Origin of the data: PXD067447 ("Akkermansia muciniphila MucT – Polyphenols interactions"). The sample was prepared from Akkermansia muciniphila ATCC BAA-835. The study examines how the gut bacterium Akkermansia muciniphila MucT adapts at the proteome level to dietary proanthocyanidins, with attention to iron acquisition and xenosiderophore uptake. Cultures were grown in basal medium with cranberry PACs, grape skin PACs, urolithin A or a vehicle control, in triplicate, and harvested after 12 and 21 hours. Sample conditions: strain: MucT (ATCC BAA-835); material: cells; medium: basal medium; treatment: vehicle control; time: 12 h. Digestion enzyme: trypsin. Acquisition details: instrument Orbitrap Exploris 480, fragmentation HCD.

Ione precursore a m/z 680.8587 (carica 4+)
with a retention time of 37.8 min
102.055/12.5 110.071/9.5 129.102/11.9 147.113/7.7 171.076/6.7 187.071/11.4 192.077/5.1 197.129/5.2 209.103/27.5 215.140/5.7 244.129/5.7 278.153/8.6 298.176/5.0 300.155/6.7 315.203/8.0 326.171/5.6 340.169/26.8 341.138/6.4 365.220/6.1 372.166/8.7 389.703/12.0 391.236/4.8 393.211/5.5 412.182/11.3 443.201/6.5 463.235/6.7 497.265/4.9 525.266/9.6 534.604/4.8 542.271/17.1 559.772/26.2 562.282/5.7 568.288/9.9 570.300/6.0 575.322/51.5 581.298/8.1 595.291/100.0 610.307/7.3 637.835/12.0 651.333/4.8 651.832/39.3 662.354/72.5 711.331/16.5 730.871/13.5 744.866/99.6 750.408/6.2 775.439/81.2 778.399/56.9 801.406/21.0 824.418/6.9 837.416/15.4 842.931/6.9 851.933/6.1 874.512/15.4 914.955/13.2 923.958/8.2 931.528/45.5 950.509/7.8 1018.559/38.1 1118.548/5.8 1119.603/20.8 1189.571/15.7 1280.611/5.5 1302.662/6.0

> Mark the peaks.
147.113: y1 +K, 278.153: y2 +M, 391.236: y3 +L, 575.322: y5 +PS, 662.354: y6 +S, 775.439: y7 +L, 874.512: y8 +V, 931.528: y9 +G, 1018.559: y10 +S, 1119.603: y11 +T, 209.103: b2 +AH, 372.166: b3 +Y, 443.201: b4 +A, 542.271: b5 +V, 340.169: b6++ +H, 778.399: b7 +V, 389.703: b7++, 559.772: b11++, 1189.571: b12 +A, 595.291: b12++, 1302.662: b13 +I, 651.832: b13++, 744.866: b15++ +GE, 801.406: b16++ +L, 534.604: b16+++, 851.933: b17++ +T, 568.288: b17+++, 923.958: b19++ +SG, 129.102: y1-H2O, 842.931: b17-H2O++, 914.955: b19-H2O++, 750.408: a7, 187.071: internal GE, 197.129: internal VP, 215.140: internal LT, 244.129: internal SGV, 298.176: internal LSP, 300.155: internal IGE, 412.182: internal PGGEA, 525.266: internal PGGEAI, 102.055: imm E, 110.071: imm H

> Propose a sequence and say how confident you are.
1) AHYAVHVPGGEAIGELTSGVLSPSLMK | very high